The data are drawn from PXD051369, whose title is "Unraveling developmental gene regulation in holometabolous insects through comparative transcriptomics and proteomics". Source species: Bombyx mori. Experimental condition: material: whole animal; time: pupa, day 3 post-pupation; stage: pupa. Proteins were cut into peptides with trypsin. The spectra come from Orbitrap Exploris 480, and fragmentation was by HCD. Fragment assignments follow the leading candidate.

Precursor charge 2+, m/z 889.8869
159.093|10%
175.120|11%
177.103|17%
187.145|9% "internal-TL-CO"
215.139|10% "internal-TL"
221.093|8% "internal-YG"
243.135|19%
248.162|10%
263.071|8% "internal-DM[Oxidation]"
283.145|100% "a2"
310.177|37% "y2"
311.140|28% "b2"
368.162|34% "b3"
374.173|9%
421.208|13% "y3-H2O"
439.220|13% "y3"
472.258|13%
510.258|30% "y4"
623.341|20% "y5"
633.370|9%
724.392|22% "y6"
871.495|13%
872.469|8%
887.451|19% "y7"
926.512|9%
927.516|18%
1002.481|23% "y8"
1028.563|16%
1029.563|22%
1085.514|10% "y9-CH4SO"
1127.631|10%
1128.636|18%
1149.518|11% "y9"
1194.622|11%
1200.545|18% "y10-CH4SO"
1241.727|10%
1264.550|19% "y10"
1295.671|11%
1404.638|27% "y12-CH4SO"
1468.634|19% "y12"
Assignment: FYGFDM[Oxidation]DYTLAEYK (prob. 99%)
Mods: oxidation on M6
Chemical formula: C84H111N15O26S
Calculated monoisotopic mass: 1777.7545 Da
Precursor mass error: +2.6 ppm
Share of listed intensity explained: 66%
Backbone bonds with an ion: 11 of 13